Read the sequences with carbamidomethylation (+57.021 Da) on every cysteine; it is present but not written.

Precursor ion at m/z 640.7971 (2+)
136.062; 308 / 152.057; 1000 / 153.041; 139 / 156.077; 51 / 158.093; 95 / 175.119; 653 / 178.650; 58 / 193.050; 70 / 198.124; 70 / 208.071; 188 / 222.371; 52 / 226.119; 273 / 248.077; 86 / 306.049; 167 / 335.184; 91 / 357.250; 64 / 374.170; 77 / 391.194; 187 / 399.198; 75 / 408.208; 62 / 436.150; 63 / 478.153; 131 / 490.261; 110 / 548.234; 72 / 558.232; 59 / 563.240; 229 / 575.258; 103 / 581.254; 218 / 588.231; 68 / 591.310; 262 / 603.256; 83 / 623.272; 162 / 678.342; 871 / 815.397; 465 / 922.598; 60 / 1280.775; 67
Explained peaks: 175.119: y1 +R, 391.194: y3 +SE, 490.261: y4 +V, 591.310: y5 +T, 678.342: y6 +S, 815.397: y7 +H, 408.208: y7^2, 603.256: b5, 158.093: y1-17, 374.170: y3-17, 399.198: y7-18^2, 575.258: a5, 198.124: internal PQ-28, 226.119: internal PQ
Matches: {"(pyro)-QEPQHSTVSER": "99%"}
PTMs: cyclisation to pyroglutamate on the N-terminus
Theoretical neutral mass: 1279.5793 Da
Share of listed intensity explained: 50%
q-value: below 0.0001
Organism: Proteus mirabilis
Residues whose order the peaks leave open: Q1-Q4, S9-E10

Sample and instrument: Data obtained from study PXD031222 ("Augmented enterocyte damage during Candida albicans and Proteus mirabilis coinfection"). Organisms in this study: Candida albicans and Proteus mirabilis HI4320. Experimental condition: strain: HI4320; medium: KBM cell culture medium; treatment: none (unconditioned medium); time: 5 h. Protease: trypsin. Mass spectrometer: Q Exactive HF.